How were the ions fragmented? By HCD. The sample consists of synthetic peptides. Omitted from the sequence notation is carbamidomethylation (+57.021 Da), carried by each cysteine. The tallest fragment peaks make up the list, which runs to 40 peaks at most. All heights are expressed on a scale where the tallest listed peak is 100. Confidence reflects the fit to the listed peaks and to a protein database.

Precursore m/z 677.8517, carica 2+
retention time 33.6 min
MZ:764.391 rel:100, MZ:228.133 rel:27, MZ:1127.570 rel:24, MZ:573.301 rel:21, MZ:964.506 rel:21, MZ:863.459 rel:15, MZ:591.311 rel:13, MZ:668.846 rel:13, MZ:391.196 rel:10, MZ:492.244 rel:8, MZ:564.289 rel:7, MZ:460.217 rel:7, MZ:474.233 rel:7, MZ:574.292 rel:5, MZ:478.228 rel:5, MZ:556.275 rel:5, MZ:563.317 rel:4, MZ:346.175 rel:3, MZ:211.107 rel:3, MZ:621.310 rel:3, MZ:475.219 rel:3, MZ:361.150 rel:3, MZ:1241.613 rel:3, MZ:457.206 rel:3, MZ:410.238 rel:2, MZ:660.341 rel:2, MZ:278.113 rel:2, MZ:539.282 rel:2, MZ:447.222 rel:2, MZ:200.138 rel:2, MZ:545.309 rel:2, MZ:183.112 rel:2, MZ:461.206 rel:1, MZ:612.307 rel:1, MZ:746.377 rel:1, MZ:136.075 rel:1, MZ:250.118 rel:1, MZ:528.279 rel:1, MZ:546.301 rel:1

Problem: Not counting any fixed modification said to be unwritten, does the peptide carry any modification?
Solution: No, none to report.

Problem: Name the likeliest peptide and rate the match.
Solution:
1. INYTVPQSGTFK - 99%

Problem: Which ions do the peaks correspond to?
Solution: y5 (539.282), y7 (764.391), y8 (863.459), y9 (964.506), y10 (1127.570), y10²⁺ (564.289), y11 (1241.613), y11²⁺ (621.310), b2 (228.133), b3 (391.196), b4 (492.244), b5 (591.311), y7-H2O (746.377), y11-H2O²⁺ (612.307), b2-NH3 (211.107), b4-H2O (474.233), b4-NH3 (475.219), b5-H2O (573.301), a2 (200.138), a5 (563.317), precursor-H2O²⁺ (668.846), NY-CO internal (250.118), NY internal (278.113), NYTV internal (478.228), Imm-Y (136.075)

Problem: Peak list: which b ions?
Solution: b2, b3, b4 and b5.

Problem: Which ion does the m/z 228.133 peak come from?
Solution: m/z 228.133 is b2: the first 2 residues (IN), charge 1+.

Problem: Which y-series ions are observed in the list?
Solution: y5, y7, y8, y9, y10 and y11.

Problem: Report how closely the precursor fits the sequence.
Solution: The calculated m/z equals 677.8537; accordingly, the error equals -3.0 ppm.